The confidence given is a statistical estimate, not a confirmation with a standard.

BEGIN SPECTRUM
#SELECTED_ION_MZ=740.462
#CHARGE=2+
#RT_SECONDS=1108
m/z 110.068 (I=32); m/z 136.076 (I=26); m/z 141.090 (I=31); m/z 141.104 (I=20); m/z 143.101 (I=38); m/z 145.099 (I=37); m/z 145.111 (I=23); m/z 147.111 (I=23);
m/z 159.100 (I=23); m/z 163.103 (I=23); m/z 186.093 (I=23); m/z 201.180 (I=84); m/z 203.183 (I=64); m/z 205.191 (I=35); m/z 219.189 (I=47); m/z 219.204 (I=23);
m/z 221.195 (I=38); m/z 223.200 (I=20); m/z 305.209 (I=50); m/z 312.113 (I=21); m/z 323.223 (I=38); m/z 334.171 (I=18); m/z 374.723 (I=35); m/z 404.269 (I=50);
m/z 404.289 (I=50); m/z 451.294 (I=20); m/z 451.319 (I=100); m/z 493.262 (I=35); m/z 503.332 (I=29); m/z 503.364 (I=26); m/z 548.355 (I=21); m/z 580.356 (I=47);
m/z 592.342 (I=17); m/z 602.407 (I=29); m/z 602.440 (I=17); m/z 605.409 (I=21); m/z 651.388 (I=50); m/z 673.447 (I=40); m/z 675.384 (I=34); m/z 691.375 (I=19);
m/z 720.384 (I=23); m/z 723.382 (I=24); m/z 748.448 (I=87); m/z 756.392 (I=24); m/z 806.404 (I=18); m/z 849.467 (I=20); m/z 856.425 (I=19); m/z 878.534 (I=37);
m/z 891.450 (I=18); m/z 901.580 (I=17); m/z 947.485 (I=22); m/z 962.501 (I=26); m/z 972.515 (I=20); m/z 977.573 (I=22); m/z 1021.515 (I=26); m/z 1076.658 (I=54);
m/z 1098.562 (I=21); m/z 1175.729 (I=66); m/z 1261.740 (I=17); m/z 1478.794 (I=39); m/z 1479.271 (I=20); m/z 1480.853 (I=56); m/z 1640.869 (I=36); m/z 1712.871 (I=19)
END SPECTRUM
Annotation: 451.319 = y1 | 580.356 = y2 | 878.534 = y5 | 1076.658 = y7 | 404.289 = b1 | 602.407 = b3 | 673.447 = b4 | 305.209 = tag ion
Likeliest peptide: (itraq8)-VVVANLEK(itraq8)
Assignment confidence: fairly confident
Other possibilities: none
PTMs: an iTRAQ 8-plex tag on the N-terminus and an iTRAQ 8-plex tag on K8 | Molecular formula: C53[13C]14H118N16[15N]2O18 | Calculated monoisotopic mass: 1478.9282 Da | Explained intensity: 19% | Cleavages seen: 5 of 7 | Source protein: Calcineurin-like phosphoesterase domain-containing protein (Ahy_B06g081635, A0A444YLN6) | Organism: Arachis hypogaea | Neutral mass: 1478.909 Da | Order not shown by the fragments: N5-L6

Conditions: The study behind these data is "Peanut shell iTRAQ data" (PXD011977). Biological source: Arachis hypogaea. Recorded for this sample: run type: fraction series; material: shell; extract: high-pH reversed-phase peptide fraction; itraq channels: mixed treatment conditions. The proteins underwent trypsin digestion. Acquisition was done on TripleTOF 5600.